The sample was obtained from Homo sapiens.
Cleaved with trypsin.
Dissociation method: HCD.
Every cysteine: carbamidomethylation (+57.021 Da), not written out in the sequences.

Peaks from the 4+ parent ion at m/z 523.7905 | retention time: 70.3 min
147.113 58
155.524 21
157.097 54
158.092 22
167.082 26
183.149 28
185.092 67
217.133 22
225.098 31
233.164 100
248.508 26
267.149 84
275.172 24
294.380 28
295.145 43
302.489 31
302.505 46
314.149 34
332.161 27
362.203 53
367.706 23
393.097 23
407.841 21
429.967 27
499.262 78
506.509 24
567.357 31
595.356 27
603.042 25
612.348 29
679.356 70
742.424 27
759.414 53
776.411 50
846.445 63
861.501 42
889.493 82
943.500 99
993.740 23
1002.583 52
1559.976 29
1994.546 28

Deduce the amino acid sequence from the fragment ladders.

Taking the precursor at m/z 523.7905 with its charge of 4+, we get a neutral mass of 2091.133 Da.

From the C-terminus, the y series, with water plus one proton (19.018) as its origin:
y1 147.113: +128.095 = K
y2 275.172: +128.059 = Q
y3 362.203: +87.031 = S
y4 499.262: +137.059 = H
y5 612.348: +113.086 = L/I
y6 759.414: +147.066 = F
y7 846.445: +87.031 = S
y8 943.500: +97.055 = P
Going from the last y ion to the whole peptide (MH+): 1148.64 = residues left unassigned

For the b series, read from the N-terminus and start from a proton (1.007):
b2 295.145: +294.138 = perhaps F + F
b? 679.356: +384.211 = residues left unassigned
b? 776.411: +97.055 = P
b? 889.493: +113.082 = L/I
b? 1002.583: +113.090 = L/I

Across the two ladders, b 1002.583 to the complement of y 943.500: 147.06 = F

Putting the steps together: [294.138][384.211]PLLFPSFLHSQK. This is not a full sequence. I and L are not distinguished.

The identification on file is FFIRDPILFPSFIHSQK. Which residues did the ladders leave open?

FF accounts for the 294.138 gap (calc. 294.137).
IRD accounts for the 384.211 gap (calc. 384.212).
Calculated mass 2091.131 Da; observed 2091.133 Da.

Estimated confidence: firm, 99%
Peak labels:
- 147.113: y1
- 275.172: y2
- 362.203: y3
- 499.262: y4
- 612.348: y5
- 759.414: y6
- 846.445: y7
- 943.500: y8
- 295.145: b2
- 679.356: b5
- 776.411: b6
- 889.493: b7
- 1002.583: b8
- 267.149: a2
- 861.501: a7
- 157.097: PS-CO internal
- 167.082: PS-H2O internal
- 185.092: PS internal
- 225.098: HS internal
- 314.149: FPS-H2O internal
- 332.161: FPS internal